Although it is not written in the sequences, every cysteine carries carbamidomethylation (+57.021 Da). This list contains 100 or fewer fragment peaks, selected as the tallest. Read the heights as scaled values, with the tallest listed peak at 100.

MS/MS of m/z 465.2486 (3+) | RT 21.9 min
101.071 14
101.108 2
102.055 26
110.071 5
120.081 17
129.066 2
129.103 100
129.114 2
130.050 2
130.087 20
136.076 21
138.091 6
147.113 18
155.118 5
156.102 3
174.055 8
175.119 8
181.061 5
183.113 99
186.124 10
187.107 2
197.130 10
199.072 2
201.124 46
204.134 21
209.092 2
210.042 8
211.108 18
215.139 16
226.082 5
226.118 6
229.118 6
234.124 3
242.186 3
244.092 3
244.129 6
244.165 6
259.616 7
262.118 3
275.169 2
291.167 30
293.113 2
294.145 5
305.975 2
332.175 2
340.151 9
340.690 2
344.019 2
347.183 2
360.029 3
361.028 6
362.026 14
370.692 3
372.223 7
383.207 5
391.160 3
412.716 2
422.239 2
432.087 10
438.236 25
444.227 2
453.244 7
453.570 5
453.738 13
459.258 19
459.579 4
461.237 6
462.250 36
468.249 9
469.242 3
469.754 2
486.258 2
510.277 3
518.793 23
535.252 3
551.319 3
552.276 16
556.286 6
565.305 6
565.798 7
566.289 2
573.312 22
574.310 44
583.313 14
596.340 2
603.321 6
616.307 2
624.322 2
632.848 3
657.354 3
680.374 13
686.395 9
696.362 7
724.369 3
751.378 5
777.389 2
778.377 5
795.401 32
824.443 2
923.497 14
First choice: EVEIKDKNFSGK - very high, 99%
Elemental formula: C61H100N16O21
Theoretical neutral mass: 1392.7249 Da
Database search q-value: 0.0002
From protein: Pyruvate carboxylase (pycA, Q18CA4)
Location: 1051-1062
Organism: Clostridioides difficile
Residues whose order the peaks leave open: none
Peak labels: {"imm(K)": 101.11, "a1": 102.06, "imm(F)": 120.08, "y1-H2O": 129.10, "y1-NH3": 130.09, "y1": 147.11, "y2-H2O": 186.12, "y2-NH3": 187.11, "a2": 201.12, "y2": 204.13, "b2-H2O": 211.11, "b2": 229.12, "internal-NF-CO": 234.12, "internal-IK": 242.19, "internal-KD": 244.13, "internal-NF": 262.12, "y3": 291.17, "y6-NH3++": 332.18, "b3-H2O": 340.15, "y6++": 340.69, "internal-KDK": 372.22, "y4": 438.24, "y8-H2O++": 453.24, "y8-NH3++": 453.74, "y8++": 462.25, "b8-H2O++": 469.75, "internal-EIKD": 486.26, "y9-NH3++": 510.28, "y9++": 518.79, "y5-NH3": 535.25, "y5": 552.28, "y10-H2O++": 574.31, "y10++": 583.31, "b11++": 624.32, "y11++": 632.85, "y6": 680.37, "b6-H2O": 696.36, "y7-H2O": 777.39, "y7-NH3": 778.38, "y7": 795.40, "y8": 923.50}

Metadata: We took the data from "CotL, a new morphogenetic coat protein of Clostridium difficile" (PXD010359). The sample is from Clostridioides difficile 630. Experimental condition: strain: 630; material: spores; extract: total spore proteins, urea 8 M. The peptides come from proteins digested with trypsin. Spectra were recorded on Q Exactive HF using HCD fragmentation.